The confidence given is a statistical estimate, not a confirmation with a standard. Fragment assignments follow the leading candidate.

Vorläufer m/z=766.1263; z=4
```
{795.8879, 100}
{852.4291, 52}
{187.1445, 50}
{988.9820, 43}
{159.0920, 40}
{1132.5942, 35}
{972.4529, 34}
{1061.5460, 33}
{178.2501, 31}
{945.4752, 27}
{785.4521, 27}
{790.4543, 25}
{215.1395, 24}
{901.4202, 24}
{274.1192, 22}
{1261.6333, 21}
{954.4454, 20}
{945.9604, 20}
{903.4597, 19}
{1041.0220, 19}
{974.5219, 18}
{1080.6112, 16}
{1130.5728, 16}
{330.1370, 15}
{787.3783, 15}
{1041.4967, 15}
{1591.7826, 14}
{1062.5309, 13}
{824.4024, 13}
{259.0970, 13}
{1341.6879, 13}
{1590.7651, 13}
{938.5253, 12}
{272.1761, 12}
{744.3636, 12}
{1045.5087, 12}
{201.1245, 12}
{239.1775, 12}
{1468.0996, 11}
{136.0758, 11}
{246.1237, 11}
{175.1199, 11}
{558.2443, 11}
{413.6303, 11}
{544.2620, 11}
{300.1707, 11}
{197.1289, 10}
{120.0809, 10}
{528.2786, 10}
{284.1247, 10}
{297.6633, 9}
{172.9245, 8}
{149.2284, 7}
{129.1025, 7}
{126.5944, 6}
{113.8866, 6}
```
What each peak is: 129.1025 -> y1-H2O; 159.0920 -> imm. W; 187.1445 -> a2; 197.1289 -> b2-H2O; 201.1245 -> internal IS; 215.1395 -> b2; 246.1237 -> internal SW-CO; 272.1761 -> internal WL-CO; 274.1192 -> internal SW; 300.1707 -> internal WL; 544.2620 -> b5; 787.3783 -> y15-NH3++; 795.8879 -> y15++; 852.4291 -> y16++; 901.4202 -> b8; 945.4752 -> y17++; 954.4454 -> b9-H2O; 972.4529 -> b9; 974.5219 -> y8; 988.9820 -> y18++; 1061.5460 -> y9; 1132.5942 -> y10; 1261.6333 -> y11; 1590.7651 -> y15
Ranked matches:
  TIEEAVEEAISWLGSNAEASAEELKEQK, probability 0.90
Molecular formula: C131H209N33O51
Intensity explained: 59%
Bonds covered: 12 of 27
From protein: Heat shock 70 kDa protein C (hsp-3, P27420)
Residues: 598-625
Residues whose order the peaks leave open: T1-I2, E3-A5, V6-E8, G14-A17, A21-K28

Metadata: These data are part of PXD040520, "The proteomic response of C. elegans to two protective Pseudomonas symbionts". The origin of the sample is Caenorhabditis elegans. The sample: material: whole body; genotype: wild type; treatment: Escherichia coli OP50 (control); time: 12 h post L4 (young adult); medium: peptone-free medium plates. Digestion of the proteins employed trypsin. Tandem mass spectra were obtained on Orbitrap Fusion Lumos by means of HCD fragmentation.